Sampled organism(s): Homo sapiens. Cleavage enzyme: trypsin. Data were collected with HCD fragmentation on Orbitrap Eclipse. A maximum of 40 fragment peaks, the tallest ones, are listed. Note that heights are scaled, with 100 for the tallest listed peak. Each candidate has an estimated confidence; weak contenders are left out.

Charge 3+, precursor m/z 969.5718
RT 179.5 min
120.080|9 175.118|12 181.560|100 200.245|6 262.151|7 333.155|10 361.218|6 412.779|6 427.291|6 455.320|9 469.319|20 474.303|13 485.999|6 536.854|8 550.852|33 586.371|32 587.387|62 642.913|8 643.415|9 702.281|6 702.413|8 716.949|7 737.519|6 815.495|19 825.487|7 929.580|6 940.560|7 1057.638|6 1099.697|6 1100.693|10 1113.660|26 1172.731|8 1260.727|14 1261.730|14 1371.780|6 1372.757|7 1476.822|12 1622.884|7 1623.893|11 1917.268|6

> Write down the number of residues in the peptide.
20 residues long.

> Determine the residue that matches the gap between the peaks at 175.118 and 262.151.
The observed gap, 87.033, agrees with the residue mass of serine (S), 87.032.

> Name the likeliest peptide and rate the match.
[TMTpro]-K[TMTpro]SLYAIFSQFGQILDILVSR
Estimated confidence: almost certain

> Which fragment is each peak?
mz,ion
175.12,y1
262.15,y2
361.22,y3
474.30,y4
587.39,y5
702.41,y6
815.50,y7
1113.66,y10
1260.73,y11
1622.88,y14
737.52,b1
412.78,b2^2
469.32,b3^2
1100.69,b4
550.85,b4^2
586.37,b5^2
642.91,b6^2
333.16,internal QFG
120.08,Imm-F
643.42,b6^2+i
1261.73,y11+i
1623.89,y14+i

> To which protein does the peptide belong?
U1 small nuclear ribonucleoprotein A (SNRPA, P09012), residues 28 to 47.

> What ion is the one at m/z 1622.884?
What appears at m/z 1622.884 is y14, namely the last 14 residues (FSQFGQILDILVSR), charge 1+.

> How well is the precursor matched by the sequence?
Theory gives m/z 969.5715; the error is then +0.3 ppm.